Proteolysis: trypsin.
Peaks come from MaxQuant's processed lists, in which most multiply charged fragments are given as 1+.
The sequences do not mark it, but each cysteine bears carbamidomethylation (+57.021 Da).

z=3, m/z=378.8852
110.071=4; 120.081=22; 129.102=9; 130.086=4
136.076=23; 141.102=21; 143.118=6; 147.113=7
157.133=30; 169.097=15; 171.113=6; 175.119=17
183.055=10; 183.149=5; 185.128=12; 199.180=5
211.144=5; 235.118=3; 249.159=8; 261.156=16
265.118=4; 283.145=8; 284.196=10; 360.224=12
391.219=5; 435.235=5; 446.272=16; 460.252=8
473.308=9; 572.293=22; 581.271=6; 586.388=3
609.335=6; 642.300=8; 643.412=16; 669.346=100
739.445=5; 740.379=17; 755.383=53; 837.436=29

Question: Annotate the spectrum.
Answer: 669.346 = y5; 157.133 = a2; 837.436 = y7; 136.076 = imm Y; 572.293 = y4; 141.102 = internal PA-CO; 740.379 = y6; 169.097 = internal PA; 185.128 = b2; 435.235 = y3; 391.219 = internal PHR; 183.149 = internal LP-CO; 211.144 = internal LP; 110.071 = imm H; 235.118 = internal PH

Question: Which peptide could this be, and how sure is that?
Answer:
1. LALPAPHRPY, very high

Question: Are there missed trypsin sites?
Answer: No missed sites.

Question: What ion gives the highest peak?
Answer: Peak m/z 669.346 -> y5: the last 5 residues (PHRPY), charge 1+.

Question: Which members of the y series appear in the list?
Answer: y3, y4, y5, y6 and y7.